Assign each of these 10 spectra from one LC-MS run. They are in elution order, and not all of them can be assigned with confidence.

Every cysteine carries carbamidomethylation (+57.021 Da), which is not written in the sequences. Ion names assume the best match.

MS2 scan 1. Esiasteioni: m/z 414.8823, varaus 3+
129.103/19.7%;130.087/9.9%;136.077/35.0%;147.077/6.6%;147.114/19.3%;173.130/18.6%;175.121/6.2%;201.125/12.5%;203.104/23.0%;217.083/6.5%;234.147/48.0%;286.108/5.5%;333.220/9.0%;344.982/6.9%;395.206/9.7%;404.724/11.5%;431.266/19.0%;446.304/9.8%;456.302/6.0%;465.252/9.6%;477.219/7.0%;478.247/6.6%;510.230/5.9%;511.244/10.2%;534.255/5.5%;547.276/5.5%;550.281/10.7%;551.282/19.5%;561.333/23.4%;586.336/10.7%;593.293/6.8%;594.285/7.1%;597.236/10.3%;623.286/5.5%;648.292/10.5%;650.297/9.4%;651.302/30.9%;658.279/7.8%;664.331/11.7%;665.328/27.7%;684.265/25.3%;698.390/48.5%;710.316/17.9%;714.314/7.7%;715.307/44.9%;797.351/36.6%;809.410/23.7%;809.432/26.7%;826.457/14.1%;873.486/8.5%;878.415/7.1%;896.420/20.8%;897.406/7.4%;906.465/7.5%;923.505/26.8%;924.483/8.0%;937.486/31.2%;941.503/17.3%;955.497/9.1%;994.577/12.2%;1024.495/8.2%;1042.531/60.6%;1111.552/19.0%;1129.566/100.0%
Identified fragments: 147.114 y1, 234.147 y2, 333.220 y3, 446.304 y4, 561.333 y5, 698.390 y6, 826.457 y7, 955.497 y8, 478.247 y8^2+, 1042.531 y9, 1129.566 y10, 201.125 b2, 797.351 b7, 129.103 y1-18, 130.087 y1-17, 809.432 y7-17, 404.724 y7-18^2+, 937.486 y8-18, 1111.552 y10-18, 173.130 a2, 217.083 internal-SE, 465.252 internal-HDLV
Best hit: LSSEQHDLVSK, near certain
Mods: none; Elemental formula: C52H87N15O20; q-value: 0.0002

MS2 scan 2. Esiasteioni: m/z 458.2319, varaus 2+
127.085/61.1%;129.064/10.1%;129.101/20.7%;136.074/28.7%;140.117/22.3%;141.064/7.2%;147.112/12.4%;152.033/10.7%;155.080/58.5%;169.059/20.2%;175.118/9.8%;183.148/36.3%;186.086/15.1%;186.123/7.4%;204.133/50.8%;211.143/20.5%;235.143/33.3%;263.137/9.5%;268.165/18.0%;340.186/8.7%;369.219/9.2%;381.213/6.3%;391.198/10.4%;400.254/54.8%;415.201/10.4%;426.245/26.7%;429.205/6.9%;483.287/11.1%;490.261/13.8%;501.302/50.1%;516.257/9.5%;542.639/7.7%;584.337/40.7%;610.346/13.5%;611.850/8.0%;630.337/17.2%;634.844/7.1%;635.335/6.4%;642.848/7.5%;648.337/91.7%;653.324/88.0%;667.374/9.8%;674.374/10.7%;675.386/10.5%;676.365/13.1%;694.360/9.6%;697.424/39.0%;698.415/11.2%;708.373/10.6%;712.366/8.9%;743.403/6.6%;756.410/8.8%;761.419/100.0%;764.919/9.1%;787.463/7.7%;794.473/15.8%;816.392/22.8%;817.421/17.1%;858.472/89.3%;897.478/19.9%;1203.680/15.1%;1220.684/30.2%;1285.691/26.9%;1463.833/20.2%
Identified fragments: 175.118 y1, 391.198 y3, 490.261 y4, 653.324 y5, 816.392 y6, 263.137 b2, 235.143 a2, 136.074 immonium Y
Best hit: VYYVSER, very likely
Mods: none; Elemental formula: C42H62N10O13; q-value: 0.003
Further peaks fit a co-eluting peptide: GPLM(+15.99)TPVGK/2 at m/z 458.25, with 147.112 y1, 155.080 b2, 204.133 y2, 268.165 b3, 400.254 y4, 415.201 b4, 501.302 y5, 648.337 y6, 712.366 b7, 761.419 y7, 858.472 y8

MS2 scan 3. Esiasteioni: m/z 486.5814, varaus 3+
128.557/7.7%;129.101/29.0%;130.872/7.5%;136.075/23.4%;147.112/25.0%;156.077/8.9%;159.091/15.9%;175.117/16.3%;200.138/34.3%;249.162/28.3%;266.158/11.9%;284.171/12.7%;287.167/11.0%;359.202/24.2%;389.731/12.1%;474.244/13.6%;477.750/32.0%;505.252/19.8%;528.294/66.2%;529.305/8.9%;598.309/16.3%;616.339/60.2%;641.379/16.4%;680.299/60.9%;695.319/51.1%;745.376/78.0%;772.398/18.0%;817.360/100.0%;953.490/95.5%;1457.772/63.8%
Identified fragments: 147.112 y1, 284.171 y2, 528.294 y4, 641.379 y5, 680.299 b6, 817.360 b7, 129.101 y1-18, 505.252 b9-18^2+
Best hit: HNADLEHIPFHK, very likely
Mods: none; Elemental formula: C66H96N20O18; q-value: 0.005

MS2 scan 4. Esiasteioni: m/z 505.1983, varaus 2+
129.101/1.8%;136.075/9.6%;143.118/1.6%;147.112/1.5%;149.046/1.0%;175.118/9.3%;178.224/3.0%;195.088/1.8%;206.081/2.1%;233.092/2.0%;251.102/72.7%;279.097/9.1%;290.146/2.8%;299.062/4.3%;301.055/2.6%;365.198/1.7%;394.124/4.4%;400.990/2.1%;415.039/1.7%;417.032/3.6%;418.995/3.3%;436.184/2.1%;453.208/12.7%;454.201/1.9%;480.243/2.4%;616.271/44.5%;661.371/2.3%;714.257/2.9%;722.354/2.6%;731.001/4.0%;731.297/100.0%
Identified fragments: 175.118 y1, 290.146 y2, 453.208 y3, 616.271 y4, 731.297 y5, 279.097 b2, 394.124 b3, 436.184 y3-17, 251.102 a2, 136.075 immonium Y
Best hit: DYDYYDR, near certain
Mods: none; Elemental formula: C45H56N10O17; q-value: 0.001

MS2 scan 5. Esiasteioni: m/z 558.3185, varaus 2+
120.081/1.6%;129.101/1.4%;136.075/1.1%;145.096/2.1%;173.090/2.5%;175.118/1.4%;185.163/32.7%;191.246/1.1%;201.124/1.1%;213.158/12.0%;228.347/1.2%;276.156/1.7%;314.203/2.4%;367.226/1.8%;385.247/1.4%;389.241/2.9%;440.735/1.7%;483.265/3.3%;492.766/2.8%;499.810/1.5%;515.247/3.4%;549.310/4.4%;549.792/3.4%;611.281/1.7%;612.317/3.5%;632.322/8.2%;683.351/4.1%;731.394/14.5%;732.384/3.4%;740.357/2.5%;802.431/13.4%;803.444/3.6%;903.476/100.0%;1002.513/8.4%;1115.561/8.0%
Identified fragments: 276.156 y2, 389.241 y3, 632.322 y5, 731.394 y6, 802.431 y7, 903.476 y8, 213.158 b2, 314.203 b3, 385.247 b4, 129.101 y1-18, 492.766 y9-18^2+, 185.163 a2, 549.310 prec-18^2+, 145.096 internal-TA-28, 173.090 internal-TA, 201.124 internal-VT
Best hit: LVTAVNEIEK, near certain
Mods: none; Elemental formula: C49H86N12O17; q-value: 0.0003

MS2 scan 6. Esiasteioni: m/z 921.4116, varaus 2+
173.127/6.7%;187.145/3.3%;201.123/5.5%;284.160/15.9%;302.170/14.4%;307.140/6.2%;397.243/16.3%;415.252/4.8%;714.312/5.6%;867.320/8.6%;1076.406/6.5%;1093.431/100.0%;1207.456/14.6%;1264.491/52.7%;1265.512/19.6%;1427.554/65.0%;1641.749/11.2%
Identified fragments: 307.140 y2, 1093.431 y9, 1264.491 y11, 1427.554 y12, 201.123 b2, 302.170 b3, 415.252 b4, 1076.406 y9-17, 284.160 b3-18, 397.243 b4-18, 173.127 a2
Best hit: SITIYGNPENCTNACK, very likely
Mods: only the fixed ones; Elemental formula: C75H120N22O28S2; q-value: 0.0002

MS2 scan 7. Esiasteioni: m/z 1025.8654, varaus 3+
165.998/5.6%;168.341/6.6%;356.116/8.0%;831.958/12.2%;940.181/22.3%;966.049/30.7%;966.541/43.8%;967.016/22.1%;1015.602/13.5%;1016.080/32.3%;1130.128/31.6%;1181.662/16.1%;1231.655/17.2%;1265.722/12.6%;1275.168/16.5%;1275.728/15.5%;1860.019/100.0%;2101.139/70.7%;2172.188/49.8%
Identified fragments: 1860.019 y18, 966.049 y19^2+, 2101.139 y21, 2172.188 y22, 1130.128 y23^2+
Best hit: EEPTASTTSAAVAPTPTVVPAREPETAPVAK, toss-up

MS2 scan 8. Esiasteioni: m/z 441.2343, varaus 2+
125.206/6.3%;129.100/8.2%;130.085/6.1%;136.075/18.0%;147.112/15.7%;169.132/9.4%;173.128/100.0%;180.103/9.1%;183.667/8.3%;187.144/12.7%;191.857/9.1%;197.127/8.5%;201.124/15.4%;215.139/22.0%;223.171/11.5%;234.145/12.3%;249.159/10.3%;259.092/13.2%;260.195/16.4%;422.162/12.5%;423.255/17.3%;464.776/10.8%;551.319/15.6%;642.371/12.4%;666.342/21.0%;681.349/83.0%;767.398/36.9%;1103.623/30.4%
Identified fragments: 147.112 y1, 260.195 y2, 423.255 y3, 681.349 y5, 201.124 b2, 129.100 y1-18, 130.085 y1-17, 173.128 a2, 259.092 internal-EE, 136.075 immonium Y
Best hit: SLEEYIK, very likely
Mods: none; Elemental formula: C40H64N8O14; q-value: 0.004

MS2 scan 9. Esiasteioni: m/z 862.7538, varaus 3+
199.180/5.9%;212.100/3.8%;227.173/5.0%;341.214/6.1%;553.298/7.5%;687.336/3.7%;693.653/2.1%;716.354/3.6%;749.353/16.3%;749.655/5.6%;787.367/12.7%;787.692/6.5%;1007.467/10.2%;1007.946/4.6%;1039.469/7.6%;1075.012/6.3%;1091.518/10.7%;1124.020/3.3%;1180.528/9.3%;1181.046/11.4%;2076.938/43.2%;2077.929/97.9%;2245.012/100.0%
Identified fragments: 2077.929 y18, 1039.469 y18^2+, 1180.528 y21^2+, 227.173 b2, 341.214 b3, 1007.467 y18-64^2+, 199.180 a2
Best hit: LLNPAPNAM(+15.99)DTEEDRQAEISSLR, toss-up

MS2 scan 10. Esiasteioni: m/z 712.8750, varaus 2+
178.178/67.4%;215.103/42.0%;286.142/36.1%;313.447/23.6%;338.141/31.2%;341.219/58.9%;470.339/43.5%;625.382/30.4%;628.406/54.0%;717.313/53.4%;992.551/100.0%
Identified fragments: 470.339 y4, 628.406 y6, 992.551 y9, 215.103 b2, 286.142 b3
Best hit: VDAFSNYSAPILK, very likely
Mods: none; Elemental formula: C66H101N15O20; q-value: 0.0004

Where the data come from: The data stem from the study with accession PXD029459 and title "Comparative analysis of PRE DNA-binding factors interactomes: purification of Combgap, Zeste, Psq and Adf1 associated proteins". Origin (species): Drosophila melanogaster. The sample: strain: S2 cells; material: nuclear extract; extract: immunoprecipitation eluate. The digestion used trypsin. Data acquired on Orbitrap Fusion Lumos.